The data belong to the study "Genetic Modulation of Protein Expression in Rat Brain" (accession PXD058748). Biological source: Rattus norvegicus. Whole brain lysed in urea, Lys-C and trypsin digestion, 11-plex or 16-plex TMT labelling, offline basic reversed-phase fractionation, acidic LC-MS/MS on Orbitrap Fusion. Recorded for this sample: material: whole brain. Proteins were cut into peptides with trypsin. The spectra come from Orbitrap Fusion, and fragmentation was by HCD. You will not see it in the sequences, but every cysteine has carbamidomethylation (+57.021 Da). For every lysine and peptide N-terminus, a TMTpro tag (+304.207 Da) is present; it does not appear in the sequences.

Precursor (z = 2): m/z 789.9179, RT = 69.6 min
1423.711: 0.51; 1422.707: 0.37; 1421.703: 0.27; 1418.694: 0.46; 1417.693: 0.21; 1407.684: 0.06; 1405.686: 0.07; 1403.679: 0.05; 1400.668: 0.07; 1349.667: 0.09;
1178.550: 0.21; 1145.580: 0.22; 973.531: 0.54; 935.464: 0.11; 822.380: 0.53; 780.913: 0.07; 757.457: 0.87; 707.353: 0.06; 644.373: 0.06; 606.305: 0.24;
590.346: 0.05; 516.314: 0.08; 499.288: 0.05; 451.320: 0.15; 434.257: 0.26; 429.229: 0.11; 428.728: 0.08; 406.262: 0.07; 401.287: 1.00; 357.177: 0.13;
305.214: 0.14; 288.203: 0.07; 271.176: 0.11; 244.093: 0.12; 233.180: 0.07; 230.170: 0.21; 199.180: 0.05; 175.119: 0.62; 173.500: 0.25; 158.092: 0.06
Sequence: EGDTDIQDLLR
Confidence in the match: almost certain
Mods: only the fixed ones
Elemental formula: C60[13C]7H112N16[15N]2O25
Calculated monoisotopic mass: 1577.8222 Da
Bond coverage: 9 of 10
Species: Rattus norvegicus
Measured neutral mass: 1577.821 Da
Matched peaks: y1-NH3 = 158.092, y1 = 175.119, int QD = 244.093, y2-NH3 = 271.176, y2 = 288.203, cleaved tag = 305.214, int DIQ = 357.177, y3 = 401.287, a1 = 406.262, b1 = 434.257, y4-NH3 = 499.288, y4 = 516.314, b3 = 606.305, y5 = 644.373, b4 = 707.353, y6 = 757.457, p-H2O++ = 780.913, b5 = 822.380, b6 = 935.464, y8 = 973.531, y10 = 1145.580, b8 = 1178.550